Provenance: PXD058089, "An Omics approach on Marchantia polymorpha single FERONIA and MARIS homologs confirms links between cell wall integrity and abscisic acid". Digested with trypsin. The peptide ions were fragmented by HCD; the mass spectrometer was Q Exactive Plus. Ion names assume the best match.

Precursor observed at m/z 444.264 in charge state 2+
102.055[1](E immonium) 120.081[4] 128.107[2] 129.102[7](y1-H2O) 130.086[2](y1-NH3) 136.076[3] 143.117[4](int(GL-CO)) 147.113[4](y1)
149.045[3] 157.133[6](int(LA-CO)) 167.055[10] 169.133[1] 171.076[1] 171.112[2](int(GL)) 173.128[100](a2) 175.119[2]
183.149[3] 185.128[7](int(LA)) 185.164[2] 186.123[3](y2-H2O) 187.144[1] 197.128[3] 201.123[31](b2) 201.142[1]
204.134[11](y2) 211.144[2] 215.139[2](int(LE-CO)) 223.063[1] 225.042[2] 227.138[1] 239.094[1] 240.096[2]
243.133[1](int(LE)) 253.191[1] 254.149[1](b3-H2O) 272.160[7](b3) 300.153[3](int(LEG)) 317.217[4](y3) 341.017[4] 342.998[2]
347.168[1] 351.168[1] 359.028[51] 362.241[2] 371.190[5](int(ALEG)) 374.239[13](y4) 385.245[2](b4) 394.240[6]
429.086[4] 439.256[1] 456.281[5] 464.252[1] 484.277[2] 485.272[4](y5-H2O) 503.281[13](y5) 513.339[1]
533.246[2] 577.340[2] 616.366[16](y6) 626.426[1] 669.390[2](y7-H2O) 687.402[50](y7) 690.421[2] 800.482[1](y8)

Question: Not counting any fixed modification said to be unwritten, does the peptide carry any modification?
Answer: Modifications to report: none.

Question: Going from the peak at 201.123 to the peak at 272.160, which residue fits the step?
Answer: With a residue mass of 71.037, alanine (A) matches the gap of 71.037.

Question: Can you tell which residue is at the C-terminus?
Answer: Lysine [K].

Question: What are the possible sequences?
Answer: SLALEGLGK - 99%